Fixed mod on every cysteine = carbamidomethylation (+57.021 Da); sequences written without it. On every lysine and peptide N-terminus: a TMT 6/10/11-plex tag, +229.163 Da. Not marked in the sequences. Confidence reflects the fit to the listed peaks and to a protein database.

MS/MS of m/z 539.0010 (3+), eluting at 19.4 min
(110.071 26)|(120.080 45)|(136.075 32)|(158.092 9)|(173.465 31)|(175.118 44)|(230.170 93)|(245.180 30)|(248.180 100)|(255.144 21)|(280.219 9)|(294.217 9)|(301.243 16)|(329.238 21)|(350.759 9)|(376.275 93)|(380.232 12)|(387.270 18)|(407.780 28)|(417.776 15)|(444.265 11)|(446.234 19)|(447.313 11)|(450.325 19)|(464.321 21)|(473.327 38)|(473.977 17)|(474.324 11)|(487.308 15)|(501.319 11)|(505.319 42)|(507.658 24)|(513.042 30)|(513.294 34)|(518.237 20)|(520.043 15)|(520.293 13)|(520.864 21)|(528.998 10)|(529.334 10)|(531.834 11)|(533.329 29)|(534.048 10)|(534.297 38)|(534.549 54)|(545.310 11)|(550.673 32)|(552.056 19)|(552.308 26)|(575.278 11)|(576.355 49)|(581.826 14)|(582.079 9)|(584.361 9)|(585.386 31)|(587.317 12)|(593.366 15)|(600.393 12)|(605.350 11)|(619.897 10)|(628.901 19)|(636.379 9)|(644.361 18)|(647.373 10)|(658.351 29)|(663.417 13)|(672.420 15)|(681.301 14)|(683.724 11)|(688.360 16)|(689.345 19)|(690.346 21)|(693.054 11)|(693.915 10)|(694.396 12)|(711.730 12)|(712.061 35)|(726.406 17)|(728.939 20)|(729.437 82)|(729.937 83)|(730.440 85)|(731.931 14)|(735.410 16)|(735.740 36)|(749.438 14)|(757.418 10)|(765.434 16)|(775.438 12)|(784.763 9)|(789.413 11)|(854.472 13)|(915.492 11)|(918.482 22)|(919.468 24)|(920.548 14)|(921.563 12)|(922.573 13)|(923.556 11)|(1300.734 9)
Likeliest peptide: KLNLLESSPR (prob. 90%)
Molecular formula: C66[13C]8H129N17[15N]2O20; Theoretical neutral mass: 1613.9870 Da; Mass error: -3.6 ppm; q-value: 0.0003; Protein match: Peptide hydrolase (CTHT_0056510, G0SCA3); Organism: Chaetomium thermophilum; Order not shown by the fragments: none
Labelled peaks: 158.092 is y1-NH3 | 175.118 is y1 | 230.170 is whole tag | 255.144 is y2-NH3 | 294.217 is b1^2 | 350.759 is b2^2 | 407.780 is b3^2 | 446.234 is y4 | 464.321 is b4^2 | 520.864 is b5^2 | 533.329 is precursor-NH3^3 | 575.278 is y5 | 585.386 is b6^2 | 619.897 is b7-H2O^2 | 628.901 is b7^2 | 663.417 is b8-H2O^2 | 672.420 is b8^2 | 688.360 is y6 | 915.492 is y8

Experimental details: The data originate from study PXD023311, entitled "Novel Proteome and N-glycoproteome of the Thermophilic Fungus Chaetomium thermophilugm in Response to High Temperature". The sample was prepared from Thermochaetoides thermophila. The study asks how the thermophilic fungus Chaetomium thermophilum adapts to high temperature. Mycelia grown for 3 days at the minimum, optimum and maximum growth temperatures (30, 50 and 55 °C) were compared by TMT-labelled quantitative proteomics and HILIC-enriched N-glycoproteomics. Sample details: strain: CGMCC 3.17990; material: mycelium; medium: CCM medium; time: 3 days growth; temperature: 30, 50 and 55 °C mixed in one TMT set; fraction: 8. The sample was digested using trypsin. Acquisition details: instrument Q Exactive Plus, fragmentation HCD.